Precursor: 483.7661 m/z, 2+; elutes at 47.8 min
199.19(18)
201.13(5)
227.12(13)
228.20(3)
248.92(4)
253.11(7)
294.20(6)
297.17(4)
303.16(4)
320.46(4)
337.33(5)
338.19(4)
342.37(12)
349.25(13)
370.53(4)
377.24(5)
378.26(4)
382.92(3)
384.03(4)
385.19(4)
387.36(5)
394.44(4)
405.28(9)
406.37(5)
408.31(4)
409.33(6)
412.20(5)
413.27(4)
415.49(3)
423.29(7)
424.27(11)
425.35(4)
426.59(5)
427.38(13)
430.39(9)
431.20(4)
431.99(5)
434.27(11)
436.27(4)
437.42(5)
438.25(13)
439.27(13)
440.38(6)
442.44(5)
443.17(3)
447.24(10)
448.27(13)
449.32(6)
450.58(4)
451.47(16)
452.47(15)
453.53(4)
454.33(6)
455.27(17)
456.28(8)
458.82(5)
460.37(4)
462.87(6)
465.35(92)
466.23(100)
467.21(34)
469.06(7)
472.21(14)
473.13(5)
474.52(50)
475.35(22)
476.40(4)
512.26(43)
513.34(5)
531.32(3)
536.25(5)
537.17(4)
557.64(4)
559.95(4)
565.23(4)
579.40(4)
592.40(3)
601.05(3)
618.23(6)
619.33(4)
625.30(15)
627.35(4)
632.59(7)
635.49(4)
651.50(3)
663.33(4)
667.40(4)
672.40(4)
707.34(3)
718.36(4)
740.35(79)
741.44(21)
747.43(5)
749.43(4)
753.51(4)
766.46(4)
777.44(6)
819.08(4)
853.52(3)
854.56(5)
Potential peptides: {"LLDIYSSR": 0.98}
PTMs: none; Calculated mass: 965.5182 Da; Error: -0.6 ppm; Intensity explained: 27%; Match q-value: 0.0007; Residues whose order the peaks leave open: S6-R8
Marked peaks:
199.19 → a2
227.12 → b2
349.25 → y3
455.27 → b4
474.52 → precursor-H2O++
512.26 → y4
513.34 → y4 13C
625.30 → y5
740.35 → y6
741.44 → y6 13C
853.52 → y7

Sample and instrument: The specimen is from Clostridioides difficile 050-P50-2011. Sample details: material: cells (cytoplasmic proteome); genotype: wild type; treatment: high iron; dose: 15 µM iron; time: exponential growth phase; medium: Clostridium difficile minimal medium (CDMM). Protein cleavage by trypsin. MS instrument: LTQ Orbitrap Elite | fragmentation: CID. Low-resolution MS/MS; allow 0.5 m/z on fragment masses.